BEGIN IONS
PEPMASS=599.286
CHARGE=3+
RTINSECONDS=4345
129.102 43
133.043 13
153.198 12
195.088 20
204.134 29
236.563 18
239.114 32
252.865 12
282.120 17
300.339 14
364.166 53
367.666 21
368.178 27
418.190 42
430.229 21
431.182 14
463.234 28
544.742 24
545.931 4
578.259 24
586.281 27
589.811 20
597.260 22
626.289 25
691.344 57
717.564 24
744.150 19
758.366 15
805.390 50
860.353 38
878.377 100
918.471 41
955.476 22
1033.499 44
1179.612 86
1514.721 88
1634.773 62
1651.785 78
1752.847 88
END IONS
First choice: (carb)-THSTVGHDLNLDVC(cam)GK
Confidence: more likely than not, 75%
Runners-up: another sequence or form [less likely, 25%]
Observed mass: 1794.836 Da
Interpreted peaks:
- y1-H2O, 129.102
- C(cam) immonium, 133.043
- int GH, 195.088
- y2, 204.134
- b2, 282.120
- y3, 364.166
- y4, 463.234
- b10-NH3 2+, 544.742
- y5, 578.259
- b6, 626.289
- y6, 691.344
- y7, 805.390
- b8, 878.377
- y8, 918.471
- y9, 1033.499
- y14, 1514.721
- y15-NH3, 1634.773
- y15, 1651.785

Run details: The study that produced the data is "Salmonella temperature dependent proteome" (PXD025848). This one is from Salmonella enterica subsp. enterica serovar Typhimurium str. 14028S. Conditions of this sample: strain: 14028s (NCTC 12023); genotype: wild type; material: whole cell lysate; treatment: growth temperature 20 °C; medium: LB medium. The enzyme used for digestion was trypsin. What were the spectra measured on? Q Exactive.